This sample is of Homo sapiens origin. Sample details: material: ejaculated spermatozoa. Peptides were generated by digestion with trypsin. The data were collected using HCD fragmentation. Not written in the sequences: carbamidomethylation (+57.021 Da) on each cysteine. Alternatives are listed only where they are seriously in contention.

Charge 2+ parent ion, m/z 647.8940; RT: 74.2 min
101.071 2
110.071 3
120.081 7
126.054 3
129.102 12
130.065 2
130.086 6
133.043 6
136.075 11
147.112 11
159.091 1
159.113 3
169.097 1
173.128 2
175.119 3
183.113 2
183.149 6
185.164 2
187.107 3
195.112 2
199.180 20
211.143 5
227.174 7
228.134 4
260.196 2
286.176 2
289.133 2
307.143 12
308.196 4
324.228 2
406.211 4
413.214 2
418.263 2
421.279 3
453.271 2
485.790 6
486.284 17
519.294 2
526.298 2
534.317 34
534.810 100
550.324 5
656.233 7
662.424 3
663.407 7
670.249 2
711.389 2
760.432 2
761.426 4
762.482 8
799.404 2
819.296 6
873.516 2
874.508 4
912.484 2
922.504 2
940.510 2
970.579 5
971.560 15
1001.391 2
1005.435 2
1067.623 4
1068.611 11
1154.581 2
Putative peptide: LLPPLLQ(deam)IVCK
Posterior probability: 99%
Mods: deamidation on Q7
Chemical formula: C61H107N13O15S
Calculated monoisotopic mass: 1293.7730 Da
Mass error: +0.3 ppm
Backbone bonds with an ion: 8 of 10
Species: Homo sapiens
Order not fixed by the main ion series: L6-Q7
Peak assignments: 147.112 y1, 307.143 y2, 406.211 y3, 519.294 y4, 761.426 y6, 874.508 y7, 971.560 y8, 486.284 y8(2+), 1068.611 y9, 534.810 y9(2+), 227.174 b2, 324.228 b3, 421.279 b4, 129.102 y1-18, 130.086 y1-17, 289.133 y2-18, 526.298 y9-17(2+), 199.180 a2, 183.149 internal-LP-28, 195.112 internal-PP, 211.143 internal-LP, 308.196 internal-LPP, 453.271 internal-PLLQ(deam), 550.324 internal-PPLLQ(deam), 663.407 internal-PPLLQ(deam)I, 133.043 imm C(cam)